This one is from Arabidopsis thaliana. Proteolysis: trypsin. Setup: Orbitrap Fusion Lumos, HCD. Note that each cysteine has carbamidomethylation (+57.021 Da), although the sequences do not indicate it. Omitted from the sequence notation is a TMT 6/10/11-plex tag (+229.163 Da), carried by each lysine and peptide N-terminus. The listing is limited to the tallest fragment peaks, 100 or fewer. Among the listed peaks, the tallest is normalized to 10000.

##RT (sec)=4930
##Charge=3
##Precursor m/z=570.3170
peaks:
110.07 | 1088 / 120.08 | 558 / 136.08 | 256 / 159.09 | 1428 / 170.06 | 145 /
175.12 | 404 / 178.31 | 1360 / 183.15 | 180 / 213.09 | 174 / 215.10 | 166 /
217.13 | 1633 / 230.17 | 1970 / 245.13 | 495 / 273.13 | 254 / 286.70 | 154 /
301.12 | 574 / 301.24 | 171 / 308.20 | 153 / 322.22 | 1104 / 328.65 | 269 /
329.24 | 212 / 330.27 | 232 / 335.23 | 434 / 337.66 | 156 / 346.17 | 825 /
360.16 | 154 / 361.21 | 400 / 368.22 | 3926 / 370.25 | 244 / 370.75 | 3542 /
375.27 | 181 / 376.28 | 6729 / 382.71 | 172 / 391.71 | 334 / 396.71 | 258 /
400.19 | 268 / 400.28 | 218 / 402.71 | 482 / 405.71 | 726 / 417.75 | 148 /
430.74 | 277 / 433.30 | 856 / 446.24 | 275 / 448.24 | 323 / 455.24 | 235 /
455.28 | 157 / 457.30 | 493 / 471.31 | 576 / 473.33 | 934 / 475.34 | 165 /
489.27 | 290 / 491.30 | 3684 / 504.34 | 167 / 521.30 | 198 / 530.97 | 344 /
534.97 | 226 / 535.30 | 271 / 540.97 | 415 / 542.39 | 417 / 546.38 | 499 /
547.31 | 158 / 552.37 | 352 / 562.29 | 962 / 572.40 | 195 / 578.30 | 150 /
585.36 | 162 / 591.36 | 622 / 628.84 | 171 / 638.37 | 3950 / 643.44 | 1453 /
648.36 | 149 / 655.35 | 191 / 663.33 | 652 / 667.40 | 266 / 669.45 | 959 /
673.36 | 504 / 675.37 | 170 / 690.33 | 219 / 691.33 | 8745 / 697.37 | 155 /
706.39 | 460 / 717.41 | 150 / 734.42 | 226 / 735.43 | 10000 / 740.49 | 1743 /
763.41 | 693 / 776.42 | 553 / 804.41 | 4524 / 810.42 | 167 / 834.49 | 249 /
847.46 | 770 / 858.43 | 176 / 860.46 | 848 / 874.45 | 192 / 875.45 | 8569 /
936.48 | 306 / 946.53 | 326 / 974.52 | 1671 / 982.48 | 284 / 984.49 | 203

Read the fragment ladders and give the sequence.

With a charge of 3+, the precursor at m/z 570.3170 amounts to 1707.929 Da as a neutral molecule.

Beginning at water plus a proton (19.018), read the y ions from the C-terminus:
y1 376.28: +357.26 = K(+229.16)
y2 491.30: +115.02 = D
y3 638.37: +147.07 = F
y4 735.43: +97.06 = P
y5 834.49: +99.06 = V
Subtract the last y ion from the whole peptide (MH+): 874.45 = a stretch of undetermined residues

b series, read from the N-terminus, beginning at a proton (1.007):
b1 361.21: +360.20 = M with the terminal +229.16
b2 448.24: +87.03 = S
b3 562.29: +114.05 = N
b4 691.33: +129.04 = E
b5 804.41: +113.08 = L/I
b6 875.45: +71.04 = A
b7 974.52: +99.07 = V

The peptide MSNELAVPFDK is the match, with a theoretical mass of 1707.927 Da. The steps do not tell L from I, so the letters chosen there are not shown by the ladders.

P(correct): 0.99
Assigned peaks:
120.08	immonium F
217.13	internal-PF-CO
230.17	whole tag
245.13	internal-PF
360.16	internal-PFD
361.21	b1
368.22	y4++
376.28	y1
417.75	y5++
448.24	b2
491.30	y2
562.29	b3
638.37	y3
663.33	a4
691.33	b4
717.41	y4-H2O
735.43	y4
776.42	a5
804.41	b5
834.49	y5
847.46	a6
858.43	b6-NH3
875.45	b6
946.53	a7
974.52	b7
Probably co-isolated: VCPSHVLDFHPGDAFVVR, 4+, precursor 571.05. Ions: y1 175.12, b2 489.27, y5 591.36, b4 673.36, y6 706.39, y7 763.41, b5 810.42, y8 860.46